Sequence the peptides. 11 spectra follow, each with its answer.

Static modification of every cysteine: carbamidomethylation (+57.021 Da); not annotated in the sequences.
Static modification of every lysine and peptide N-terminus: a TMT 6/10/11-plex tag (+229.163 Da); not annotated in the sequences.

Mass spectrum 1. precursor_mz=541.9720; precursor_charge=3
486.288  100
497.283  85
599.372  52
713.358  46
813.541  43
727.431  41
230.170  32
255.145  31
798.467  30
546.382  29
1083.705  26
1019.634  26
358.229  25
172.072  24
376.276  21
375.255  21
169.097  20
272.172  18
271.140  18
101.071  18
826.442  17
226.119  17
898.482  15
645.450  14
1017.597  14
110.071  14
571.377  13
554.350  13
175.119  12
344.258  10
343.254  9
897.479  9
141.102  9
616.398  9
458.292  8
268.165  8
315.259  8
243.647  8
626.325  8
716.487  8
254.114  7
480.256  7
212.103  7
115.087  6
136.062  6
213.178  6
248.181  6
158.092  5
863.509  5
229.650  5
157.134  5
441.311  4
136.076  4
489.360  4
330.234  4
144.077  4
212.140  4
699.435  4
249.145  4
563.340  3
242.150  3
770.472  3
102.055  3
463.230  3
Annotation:
m/z 175.119: y1
m/z 272.172: y2
m/z 497.283: y4
m/z 249.145: y4 2+
m/z 626.325: y5
m/z 713.358: y6
m/z 826.442: y7
m/z 897.479: y8
m/z 358.229: b1
m/z 486.288: b2
m/z 599.372: b3
m/z 727.431: b4
m/z 798.467: b5
m/z 158.092: y1-NH3
m/z 255.145: y2-NH3
m/z 480.256: y4-NH3
m/z 330.234: a1
m/z 458.292: a2
m/z 571.377: a3
m/z 699.435: a4
m/z 770.472: a5
m/z 226.119: internal-PQ
m/z 242.150: internal-QL
m/z 101.071: immonium Q
m/z 102.055: immonium E
m/z 230.170: intact tag
Candidate: QQLQALSEPQPR - 0.99
Mods: only the fixed ones | Calculated mass: 1622.8943 Da | Intensity explained: 57% | Bonds covered: 10 of 11 | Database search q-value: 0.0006

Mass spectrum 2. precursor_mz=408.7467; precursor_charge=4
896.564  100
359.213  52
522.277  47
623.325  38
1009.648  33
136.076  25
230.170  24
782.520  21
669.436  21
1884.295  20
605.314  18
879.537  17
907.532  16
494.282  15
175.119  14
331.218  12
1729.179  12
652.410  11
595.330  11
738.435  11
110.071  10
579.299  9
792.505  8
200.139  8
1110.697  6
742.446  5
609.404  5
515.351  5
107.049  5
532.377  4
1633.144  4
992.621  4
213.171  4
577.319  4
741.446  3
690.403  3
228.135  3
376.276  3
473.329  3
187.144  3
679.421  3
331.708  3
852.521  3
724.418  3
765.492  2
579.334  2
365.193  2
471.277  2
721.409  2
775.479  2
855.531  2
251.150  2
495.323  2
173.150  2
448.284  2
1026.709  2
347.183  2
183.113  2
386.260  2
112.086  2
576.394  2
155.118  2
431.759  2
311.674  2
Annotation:
m/z 175.119: y1
m/z 532.377: y2
m/z 669.436: y3
m/z 782.520: y4
m/z 896.564: y5
m/z 1009.648: y6
m/z 1110.697: y7
m/z 359.213: b1
m/z 522.277: b2
m/z 623.325: b3
m/z 515.351: y2-NH3
m/z 652.410: y3-NH3
m/z 765.492: y4-NH3
m/z 879.537: y5-NH3
m/z 992.621: y6-NH3
m/z 605.314: b3-H2O
m/z 331.218: a1
m/z 494.282: a2
m/z 595.330: a3
m/z 200.139: internal-IN-CO
m/z 228.135: internal-IN
m/z 251.150: internal-IH
m/z 365.193: internal-NIH
m/z 495.323: internal-HK
m/z 110.071: immonium H
m/z 112.086: immonium R-NH3
m/z 136.076: immonium Y
m/z 230.170: intact tag
Candidate: EYTINIHKR - 0.99
Mods: only the fixed ones | Calculated mass: 1630.9561 Da | Intensity explained: 77% | Bonds covered: 8 of 8 | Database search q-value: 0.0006

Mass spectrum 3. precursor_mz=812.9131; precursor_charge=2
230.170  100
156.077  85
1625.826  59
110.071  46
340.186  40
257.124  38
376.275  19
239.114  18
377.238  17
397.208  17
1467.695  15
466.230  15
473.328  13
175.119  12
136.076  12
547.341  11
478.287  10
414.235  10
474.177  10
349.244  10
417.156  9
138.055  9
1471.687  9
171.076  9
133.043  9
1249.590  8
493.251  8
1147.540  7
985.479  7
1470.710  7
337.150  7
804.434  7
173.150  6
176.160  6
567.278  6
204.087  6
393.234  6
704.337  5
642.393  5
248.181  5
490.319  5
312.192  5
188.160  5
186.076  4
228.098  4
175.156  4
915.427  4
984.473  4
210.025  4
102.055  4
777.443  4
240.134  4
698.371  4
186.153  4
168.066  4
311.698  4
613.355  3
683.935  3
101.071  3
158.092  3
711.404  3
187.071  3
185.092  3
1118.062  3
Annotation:
m/z 376.275: y1
m/z 490.319: y2
m/z 547.341: y3
m/z 984.473: y7
m/z 1147.540: y8
m/z 377.238: b1
m/z 478.287: b2
m/z 698.371: b4
m/z 915.427: b6
m/z 349.244: a1
m/z 613.355: a3
m/z 133.043: immonium C(cam)
m/z 136.076: immonium Y
m/z 230.170: intact tag
Candidate: FTYGGCYGNK - 0.90
Mods: only the fixed ones | Calculated mass: 1623.8121 Da | Intensity explained: 27% | Bonds covered: 8 of 9 | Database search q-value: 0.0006

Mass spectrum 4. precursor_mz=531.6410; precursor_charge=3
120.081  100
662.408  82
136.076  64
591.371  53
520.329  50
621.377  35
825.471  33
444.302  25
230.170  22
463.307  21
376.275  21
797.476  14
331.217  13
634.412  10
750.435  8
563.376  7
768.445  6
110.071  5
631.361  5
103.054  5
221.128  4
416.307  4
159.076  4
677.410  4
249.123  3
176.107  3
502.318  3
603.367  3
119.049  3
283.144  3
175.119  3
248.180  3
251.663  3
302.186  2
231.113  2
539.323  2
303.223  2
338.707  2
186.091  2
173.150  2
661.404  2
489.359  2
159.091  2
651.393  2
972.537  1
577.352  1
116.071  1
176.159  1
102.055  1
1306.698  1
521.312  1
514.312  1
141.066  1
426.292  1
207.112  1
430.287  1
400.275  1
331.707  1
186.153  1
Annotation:
m/z 376.275: y1
m/z 463.307: y2
m/z 520.329: y3
m/z 621.377: y4
m/z 768.445: y5
m/z 331.217: b1
m/z 444.302: b2
m/z 591.371: b3
m/z 662.408: b4
m/z 825.471: b5
m/z 972.537: b6
m/z 502.318: y3-H2O
m/z 251.663: y3-H2O 2+
m/z 603.367: y4-H2O
m/z 302.186: y4-H2O 2+
m/z 750.435: y5-H2O
m/z 426.292: b2-H2O
m/z 303.223: a1
m/z 416.307: a2
m/z 563.376: a3
m/z 634.412: a4
m/z 797.476: a5
m/z 141.066: internal-TG-H2O
m/z 159.076: internal-TG
m/z 221.128: internal-FT-CO
m/z 231.113: internal-FT-H2O
m/z 249.123: internal-FT
m/z 120.081: immonium F
m/z 136.076: immonium Y
m/z 230.170: intact tag
Candidate: TIFAYFTGSK - 0.99
Mods: only the fixed ones | Calculated mass: 1591.9016 Da | Intensity explained: 91% | Bonds covered: 9 of 9 | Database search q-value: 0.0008

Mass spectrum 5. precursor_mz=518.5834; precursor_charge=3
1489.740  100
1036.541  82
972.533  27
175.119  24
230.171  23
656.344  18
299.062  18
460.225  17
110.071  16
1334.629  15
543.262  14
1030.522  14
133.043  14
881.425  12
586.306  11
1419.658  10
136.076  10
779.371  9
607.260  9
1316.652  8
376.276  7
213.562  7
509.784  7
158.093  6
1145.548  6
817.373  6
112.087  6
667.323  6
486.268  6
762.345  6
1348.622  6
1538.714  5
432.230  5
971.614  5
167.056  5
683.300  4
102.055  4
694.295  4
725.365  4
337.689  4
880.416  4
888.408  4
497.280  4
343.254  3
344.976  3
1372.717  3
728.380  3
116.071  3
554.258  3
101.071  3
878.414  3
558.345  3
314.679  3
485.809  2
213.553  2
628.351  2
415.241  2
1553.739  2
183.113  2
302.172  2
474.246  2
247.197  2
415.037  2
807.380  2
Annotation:
m/z 175.119: y1
m/z 302.172: y5 2+
m/z 337.689: y6 2+
m/z 474.246: y8 2+
m/z 460.225: b2
m/z 607.260: b3
m/z 158.093: y1-NH3
m/z 415.241: y3-NH3
m/z 586.306: y5-NH3
m/z 817.373: y7-NH3
m/z 1030.522: y9-CH4SO
m/z 1145.548: y10-CH4SO
m/z 543.262: b3-CH4SO
m/z 656.344: b4-CH4SO
m/z 432.230: a2
m/z 1553.739: precursor
m/z 112.087: immonium R-NH3
m/z 133.043: immonium C(cam)
m/z 230.171: intact tag
Candidate: DDM[+15.9949]LCAGNTRR - 0.90
Mods: oxidation on M3 | Calculated mass: 1552.7289 Da | Intensity explained: 30% | Bonds covered: 5 of 10 | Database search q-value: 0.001

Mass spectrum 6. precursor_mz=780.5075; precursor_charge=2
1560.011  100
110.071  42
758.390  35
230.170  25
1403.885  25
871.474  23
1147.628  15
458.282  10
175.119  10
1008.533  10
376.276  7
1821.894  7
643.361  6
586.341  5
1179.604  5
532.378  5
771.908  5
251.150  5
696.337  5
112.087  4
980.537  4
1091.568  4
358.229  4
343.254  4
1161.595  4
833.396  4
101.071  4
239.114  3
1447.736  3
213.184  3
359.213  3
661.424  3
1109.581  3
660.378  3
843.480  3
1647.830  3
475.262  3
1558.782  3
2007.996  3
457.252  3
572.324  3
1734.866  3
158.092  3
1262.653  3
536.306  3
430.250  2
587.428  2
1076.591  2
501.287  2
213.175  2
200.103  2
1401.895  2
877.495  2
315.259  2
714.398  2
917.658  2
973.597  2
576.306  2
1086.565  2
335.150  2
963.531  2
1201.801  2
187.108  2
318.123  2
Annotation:
m/z 376.276: y1
m/z 917.658: y4
m/z 1201.801: y8
m/z 359.213: b1
m/z 430.250: b2
m/z 501.287: b3
m/z 572.324: b4
m/z 643.361: b5
m/z 714.398: b6
m/z 1560.011: precursor
m/z 230.170: intact tag
Candidate: EAAAAALKK - 0.90
Mods: only the fixed ones | Calculated mass: 1559.0015 Da | Intensity explained: 33% | Bonds covered: 7 of 8 | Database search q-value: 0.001

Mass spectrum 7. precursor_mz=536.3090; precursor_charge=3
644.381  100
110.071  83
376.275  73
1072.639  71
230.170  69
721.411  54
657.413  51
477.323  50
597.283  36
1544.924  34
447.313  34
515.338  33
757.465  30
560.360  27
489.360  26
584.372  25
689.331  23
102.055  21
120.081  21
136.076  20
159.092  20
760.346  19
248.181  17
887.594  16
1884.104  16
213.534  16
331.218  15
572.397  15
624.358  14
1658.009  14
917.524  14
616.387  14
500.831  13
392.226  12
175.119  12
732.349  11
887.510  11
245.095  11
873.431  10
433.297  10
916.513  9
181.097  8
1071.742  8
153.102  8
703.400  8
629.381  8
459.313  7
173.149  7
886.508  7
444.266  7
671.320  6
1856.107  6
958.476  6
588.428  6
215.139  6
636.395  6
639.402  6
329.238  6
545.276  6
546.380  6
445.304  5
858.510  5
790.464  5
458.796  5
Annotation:
m/z 376.275: y1
m/z 477.323: y2
m/z 624.358: y3
m/z 721.411: y4
m/z 331.218: b1
m/z 515.338: b3
m/z 644.381: b4
m/z 757.465: b5
m/z 886.508: b6
m/z 459.313: y2-H2O
m/z 560.360: y3-CH4SO
m/z 657.413: y4-CH4SO
m/z 703.400: y4-H2O
m/z 616.387: a4
m/z 858.510: a6
m/z 102.055: immonium E
m/z 230.170: intact tag
Candidate: TIAELEPM[+15.9949]TK - 0.99
Mods: oxidation on M8 | Calculated mass: 1605.9053 Da | Intensity explained: 44% | Bonds covered: 8 of 9 | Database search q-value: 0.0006

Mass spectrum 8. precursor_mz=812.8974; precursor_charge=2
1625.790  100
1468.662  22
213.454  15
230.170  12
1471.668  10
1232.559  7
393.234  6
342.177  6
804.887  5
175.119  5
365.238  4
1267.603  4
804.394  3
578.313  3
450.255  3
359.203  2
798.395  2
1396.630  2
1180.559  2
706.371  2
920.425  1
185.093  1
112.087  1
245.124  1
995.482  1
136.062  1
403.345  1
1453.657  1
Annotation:
m/z 175.119: y1
m/z 359.203: y3
m/z 1232.559: y13
m/z 393.234: b1
m/z 450.255: b2
m/z 578.313: b3
m/z 706.371: b4
m/z 245.124: y2-NH3
m/z 342.177: y3-NH3
m/z 365.238: a1
m/z 112.087: immonium R-NH3
m/z 230.170: intact tag
Candidate: YGQQGSGSGQSPSR - 0.90
Mods: only the fixed ones | Calculated mass: 1623.7804 Da | Intensity explained: 24% | Bonds covered: 6 of 13 | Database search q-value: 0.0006

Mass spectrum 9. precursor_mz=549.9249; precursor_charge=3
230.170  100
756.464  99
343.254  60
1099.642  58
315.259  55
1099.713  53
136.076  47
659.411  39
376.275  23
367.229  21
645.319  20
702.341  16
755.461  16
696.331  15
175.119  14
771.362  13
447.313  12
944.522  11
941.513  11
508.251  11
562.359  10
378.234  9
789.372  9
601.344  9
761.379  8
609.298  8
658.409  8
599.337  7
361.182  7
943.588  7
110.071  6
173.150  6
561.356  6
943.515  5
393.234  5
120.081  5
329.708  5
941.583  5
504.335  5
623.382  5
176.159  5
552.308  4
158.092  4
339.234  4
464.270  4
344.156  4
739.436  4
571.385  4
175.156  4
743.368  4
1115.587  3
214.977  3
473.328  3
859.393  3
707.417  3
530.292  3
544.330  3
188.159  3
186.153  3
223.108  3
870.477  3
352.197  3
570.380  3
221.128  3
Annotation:
m/z 175.119: y1
m/z 361.182: y3
m/z 508.251: y4
m/z 609.298: y5
m/z 696.331: y6
m/z 859.393: y7
m/z 367.229: b1
m/z 530.292: b2
m/z 645.319: b3
m/z 702.341: b4
m/z 789.372: b5
m/z 158.092: y1-NH3
m/z 344.156: y3-NH3
m/z 771.362: b5-H2O
m/z 339.234: a1
m/z 761.379: a5
m/z 110.071: immonium H
m/z 120.081: immonium F
m/z 136.076: immonium Y
m/z 230.170: intact tag
Candidate: HYDGSYSTFGER - 0.99
Mods: only the fixed ones | Calculated mass: 1646.7528 Da | Intensity explained: 35% | Bonds covered: 10 of 11 | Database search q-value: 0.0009

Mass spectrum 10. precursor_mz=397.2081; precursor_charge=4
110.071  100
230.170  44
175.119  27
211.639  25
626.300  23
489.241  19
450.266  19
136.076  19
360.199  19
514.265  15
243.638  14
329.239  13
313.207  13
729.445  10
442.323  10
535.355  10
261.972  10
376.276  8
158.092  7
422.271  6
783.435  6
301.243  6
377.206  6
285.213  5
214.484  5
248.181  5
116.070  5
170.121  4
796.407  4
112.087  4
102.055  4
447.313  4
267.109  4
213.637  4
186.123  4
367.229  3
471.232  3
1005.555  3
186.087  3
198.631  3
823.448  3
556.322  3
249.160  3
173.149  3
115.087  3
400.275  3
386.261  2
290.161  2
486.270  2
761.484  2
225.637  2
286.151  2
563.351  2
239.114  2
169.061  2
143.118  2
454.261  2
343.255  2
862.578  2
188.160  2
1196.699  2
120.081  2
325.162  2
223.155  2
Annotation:
m/z 175.119: y1
m/z 360.199: y3
m/z 489.241: y4
m/z 626.300: y5
m/z 796.407: y7
m/z 377.206: b1
m/z 514.265: b2
m/z 158.092: y1-NH3
m/z 286.151: y2-NH3
m/z 471.232: y4-H2O
m/z 450.266: b2-CH4SO
m/z 563.351: b3-CH4SO
m/z 783.435: b5-CH4SO
m/z 486.270: a2
m/z 186.087: internal-GQ
m/z 239.114: internal-HE-CO
m/z 267.109: internal-HE
m/z 102.055: immonium E
m/z 110.071: immonium H
m/z 112.087: immonium R-NH3
m/z 136.076: immonium Y
m/z 230.170: intact tag
Candidate: M[+15.9949]HLYGLHEGQR - 0.99
Mods: oxidation on M1 | Calculated mass: 1584.8034 Da | Intensity explained: 61% | Bonds covered: 7 of 10 | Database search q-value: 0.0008

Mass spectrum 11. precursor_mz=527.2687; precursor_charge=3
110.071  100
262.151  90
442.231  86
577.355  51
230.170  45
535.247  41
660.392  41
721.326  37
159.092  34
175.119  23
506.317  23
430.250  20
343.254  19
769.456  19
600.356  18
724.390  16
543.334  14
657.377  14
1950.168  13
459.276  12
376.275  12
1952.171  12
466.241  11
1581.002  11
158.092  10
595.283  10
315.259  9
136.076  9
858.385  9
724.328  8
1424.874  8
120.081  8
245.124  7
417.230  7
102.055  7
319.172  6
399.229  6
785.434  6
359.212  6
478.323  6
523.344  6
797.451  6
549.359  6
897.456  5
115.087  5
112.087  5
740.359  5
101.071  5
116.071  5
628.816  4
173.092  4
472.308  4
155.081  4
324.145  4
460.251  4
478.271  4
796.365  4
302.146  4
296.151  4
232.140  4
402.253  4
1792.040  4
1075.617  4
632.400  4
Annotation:
m/z 175.119: y1
m/z 232.140: y2
m/z 319.172: y3
m/z 466.241: y4
m/z 595.283: y5
m/z 724.328: y6
m/z 359.212: b1
m/z 430.250: b2
m/z 543.334: b3
m/z 600.356: b4
m/z 657.377: b5
m/z 785.434: b6
m/z 158.092: y1-NH3
m/z 302.146: y3-NH3
m/z 402.253: a2
m/z 101.071: immonium Q
m/z 102.055: immonium E
m/z 112.087: immonium R-NH3
m/z 120.081: immonium F
m/z 230.170: intact tag
Candidate: EALGGQAEEFSGR - 0.99
Mods: only the fixed ones | Calculated mass: 1578.7841 Da | Intensity explained: 23% | Bonds covered: 12 of 12 | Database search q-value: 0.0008

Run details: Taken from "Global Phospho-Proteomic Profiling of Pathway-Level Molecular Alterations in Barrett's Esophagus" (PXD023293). The sample analysed here came from Homo sapiens. Proteins were digested with trypsin. The spectra were recorded on Q Exactive HF-X. Charge deconvolution was applied to those fragments whose charge was readable.